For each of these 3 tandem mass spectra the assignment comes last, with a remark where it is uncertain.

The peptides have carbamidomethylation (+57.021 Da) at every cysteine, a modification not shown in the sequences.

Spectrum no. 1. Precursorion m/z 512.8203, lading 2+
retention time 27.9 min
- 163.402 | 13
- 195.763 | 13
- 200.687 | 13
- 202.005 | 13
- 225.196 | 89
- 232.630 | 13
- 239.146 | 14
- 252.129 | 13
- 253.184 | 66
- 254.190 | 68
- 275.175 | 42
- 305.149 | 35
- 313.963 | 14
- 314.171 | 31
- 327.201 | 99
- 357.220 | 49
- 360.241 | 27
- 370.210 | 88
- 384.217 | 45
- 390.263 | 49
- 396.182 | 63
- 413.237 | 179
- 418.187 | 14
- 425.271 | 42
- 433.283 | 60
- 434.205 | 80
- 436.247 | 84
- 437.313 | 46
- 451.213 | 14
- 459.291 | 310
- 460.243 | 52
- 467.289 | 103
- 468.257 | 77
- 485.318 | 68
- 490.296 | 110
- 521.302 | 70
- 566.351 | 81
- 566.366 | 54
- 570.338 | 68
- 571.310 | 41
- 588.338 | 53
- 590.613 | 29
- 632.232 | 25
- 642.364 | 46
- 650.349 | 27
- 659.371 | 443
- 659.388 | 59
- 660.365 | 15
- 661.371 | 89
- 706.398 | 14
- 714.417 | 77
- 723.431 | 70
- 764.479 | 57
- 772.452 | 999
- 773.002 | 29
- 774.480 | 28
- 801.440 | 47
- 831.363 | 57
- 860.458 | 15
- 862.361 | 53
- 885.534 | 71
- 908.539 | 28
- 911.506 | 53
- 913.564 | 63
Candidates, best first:
  (+26)-IIIAEVVNK (prob. 85%)
Precursor neutral mass: 1023.626 Da
Ion assignments: 225.196 [a2] | 314.171 [int. IAE] | 413.237 [int. IAEV] | 437.313 [b4] | 459.291 [y4] | 566.351 [b5] | 571.310 [y5-NH3] | 588.338 [y5] | 659.371 [y6] | 764.479 [b7] | 772.452 [y7] | 885.534 [y8]

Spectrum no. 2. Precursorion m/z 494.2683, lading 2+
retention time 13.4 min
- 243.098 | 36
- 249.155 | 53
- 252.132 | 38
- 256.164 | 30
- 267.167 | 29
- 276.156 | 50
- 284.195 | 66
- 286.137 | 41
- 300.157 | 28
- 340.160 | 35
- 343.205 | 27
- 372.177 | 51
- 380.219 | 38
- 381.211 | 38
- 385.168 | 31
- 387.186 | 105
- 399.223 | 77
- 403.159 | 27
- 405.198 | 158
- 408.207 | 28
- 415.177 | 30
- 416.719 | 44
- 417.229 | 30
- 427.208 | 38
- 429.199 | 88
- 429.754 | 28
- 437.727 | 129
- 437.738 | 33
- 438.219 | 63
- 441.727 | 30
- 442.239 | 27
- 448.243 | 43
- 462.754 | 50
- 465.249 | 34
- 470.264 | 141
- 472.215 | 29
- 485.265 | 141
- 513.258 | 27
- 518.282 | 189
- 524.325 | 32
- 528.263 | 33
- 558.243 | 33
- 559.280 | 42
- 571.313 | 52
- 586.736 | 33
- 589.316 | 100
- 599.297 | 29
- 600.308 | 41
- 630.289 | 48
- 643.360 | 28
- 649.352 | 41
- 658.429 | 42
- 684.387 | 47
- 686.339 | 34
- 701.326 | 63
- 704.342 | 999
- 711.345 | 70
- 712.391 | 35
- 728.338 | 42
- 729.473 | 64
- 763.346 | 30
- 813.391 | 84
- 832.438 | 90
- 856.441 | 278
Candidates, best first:
  (ac)-LKDAIEEK (prob. 80%)
Precursor neutral mass: 986.522 Da
Ion assignments: 267.167 [b2-NH3] | 276.156 [y2] | 284.195 [b2] | 300.157 [int. DAI] | 372.177 [int. IEE] | 381.211 [b3-H2O] | 387.186 [y3-H2O] | 399.223 [b3] | 405.198 [y3] | 408.207 [y7-NH3 2+] | 416.719 [y7 2+] | 429.199 [int. DAIE] | 470.264 [b4] | 485.265 [p-H2O 2+] | 518.282 [y4] | 571.313 [y5-H2O] | 589.316 [y5] | 684.387 [a6] | 686.339 [y6-H2O] | 704.342 [y6] | 712.391 [b6] | 832.438 [y7]

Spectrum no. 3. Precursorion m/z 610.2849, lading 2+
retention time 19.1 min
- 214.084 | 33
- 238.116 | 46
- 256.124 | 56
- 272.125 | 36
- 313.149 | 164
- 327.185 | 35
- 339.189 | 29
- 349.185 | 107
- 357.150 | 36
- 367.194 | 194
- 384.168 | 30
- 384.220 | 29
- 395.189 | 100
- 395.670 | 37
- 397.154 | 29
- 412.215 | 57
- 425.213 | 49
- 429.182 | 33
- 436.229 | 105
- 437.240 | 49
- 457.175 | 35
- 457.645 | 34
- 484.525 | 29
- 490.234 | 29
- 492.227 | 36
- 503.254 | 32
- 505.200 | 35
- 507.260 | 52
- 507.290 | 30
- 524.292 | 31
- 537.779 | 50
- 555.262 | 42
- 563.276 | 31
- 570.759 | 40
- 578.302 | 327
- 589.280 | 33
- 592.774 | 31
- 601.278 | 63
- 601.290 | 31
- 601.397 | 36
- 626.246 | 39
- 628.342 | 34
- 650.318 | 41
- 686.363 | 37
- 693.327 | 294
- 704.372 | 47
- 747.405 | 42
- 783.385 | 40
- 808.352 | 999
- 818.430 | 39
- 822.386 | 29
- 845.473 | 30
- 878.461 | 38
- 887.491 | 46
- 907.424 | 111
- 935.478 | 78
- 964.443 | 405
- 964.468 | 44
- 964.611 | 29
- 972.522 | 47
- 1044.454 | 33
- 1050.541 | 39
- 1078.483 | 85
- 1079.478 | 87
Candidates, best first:
  (ac)-VNGVDDAANFR (prob. 85%)
Precursor neutral mass: 1218.555 Da
Ion assignments: 238.116 [b2-H2O] | 272.125 [int. GVD] | 313.149 [b3] | 384.220 [a4] | 395.189 [b4-NH3] | 395.670 [y7-H2O 2+] | 412.215 [b4] | 436.229 [y3] | 490.234 [y4-NH3] | 507.260 [y4] | 578.302 [y5] | 601.278 [p-H2O 2+] | 693.327 [y6] | 808.352 [y7] | 907.424 [y8] | 964.443 [y9] | 1078.483 [y10] | 1079.478 [y10 isotope]

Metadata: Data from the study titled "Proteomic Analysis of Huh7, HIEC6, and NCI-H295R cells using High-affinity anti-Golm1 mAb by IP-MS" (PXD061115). Source organism: Homo sapiens. Recorded for this sample: strain: HIEC-6; treatment: anti-Golm1 (GP73) antibody pull-down; extract: immunoprecipitation. For digestion, trypsin was used. The measurements were made on Bruker Daltonics timsTOF series.